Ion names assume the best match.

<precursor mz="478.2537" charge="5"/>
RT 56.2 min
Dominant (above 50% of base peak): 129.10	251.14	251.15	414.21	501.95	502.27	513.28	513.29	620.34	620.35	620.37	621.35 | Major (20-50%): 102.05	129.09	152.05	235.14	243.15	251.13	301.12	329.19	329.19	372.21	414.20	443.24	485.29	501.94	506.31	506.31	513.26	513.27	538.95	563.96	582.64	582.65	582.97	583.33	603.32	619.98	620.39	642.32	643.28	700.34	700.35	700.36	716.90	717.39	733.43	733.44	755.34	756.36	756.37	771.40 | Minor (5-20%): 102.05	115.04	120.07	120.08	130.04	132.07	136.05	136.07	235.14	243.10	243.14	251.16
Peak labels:
* 102.05 = imm(E)
* 251.15 = b2
* 414.21 = b3
* 501.94 = y13+++
* 502.27 = y13+++ iso1
* 506.31 = y4
* 513.28 = b4
* 582.64 = y16+++
* 603.32 = y5-NH3
* 620.35 = y5
* 642.32 = b5
* 716.90 = y12++
* 733.43 = y6
* 755.34 = b14-NH3++
* 756.37 = b7
Candidates, best first:
1. LHYVEGGQAGNREDKINAFIR (0.99)
Molecular formula: C104H163N33O32 | Mass error: +7.5 ppm | Intensity explained: 30% | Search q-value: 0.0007 | Observed mass: 2386.232 Da | Order not shown by the fragments: L1-H2, G10-K15, A18-R21

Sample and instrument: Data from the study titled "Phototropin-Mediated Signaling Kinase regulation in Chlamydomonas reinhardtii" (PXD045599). Biological source: Chlamydomonas reinhardtii. Digest: trypsin. The peptides were measured on TripleTOF 5600.